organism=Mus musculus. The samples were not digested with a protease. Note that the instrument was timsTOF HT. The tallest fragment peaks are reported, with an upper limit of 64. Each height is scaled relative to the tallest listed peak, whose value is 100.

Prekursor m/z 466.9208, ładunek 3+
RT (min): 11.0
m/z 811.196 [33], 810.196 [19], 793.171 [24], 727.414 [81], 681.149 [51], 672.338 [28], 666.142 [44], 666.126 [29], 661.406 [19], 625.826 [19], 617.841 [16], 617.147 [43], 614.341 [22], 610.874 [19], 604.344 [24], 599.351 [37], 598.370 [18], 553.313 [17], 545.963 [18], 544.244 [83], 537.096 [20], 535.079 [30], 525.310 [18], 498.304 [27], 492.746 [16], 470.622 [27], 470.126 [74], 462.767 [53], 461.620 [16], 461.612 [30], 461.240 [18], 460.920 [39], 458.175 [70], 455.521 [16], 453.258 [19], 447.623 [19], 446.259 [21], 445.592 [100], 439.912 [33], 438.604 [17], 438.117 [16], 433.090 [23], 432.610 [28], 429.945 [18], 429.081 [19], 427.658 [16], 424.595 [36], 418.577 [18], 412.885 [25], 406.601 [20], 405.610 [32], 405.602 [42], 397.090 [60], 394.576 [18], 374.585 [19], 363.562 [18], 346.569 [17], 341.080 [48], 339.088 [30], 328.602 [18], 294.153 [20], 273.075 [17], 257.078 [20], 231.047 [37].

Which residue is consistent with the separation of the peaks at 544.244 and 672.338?
The match is lysine (K): gap 128.094, residue mass 128.095.

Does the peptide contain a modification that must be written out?
Yes, the peptide is modified: acetylation on the N-terminus and oxidation on M11.

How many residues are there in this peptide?
11 residues in total.

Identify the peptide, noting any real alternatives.
  [Acetyl]-SIRVTQKSYKM[Oxidation] (high)

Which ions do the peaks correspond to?
294.153 is y2, 460.920 is p-H2O 3+, 461.240 is p-NH3 3+, 462.767 is b8-H2O 2+, 498.304 is b4, 544.244 is y4, 599.351 is b5, 672.338 is y5, 727.414 is b6

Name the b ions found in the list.
b4, b5 and b6.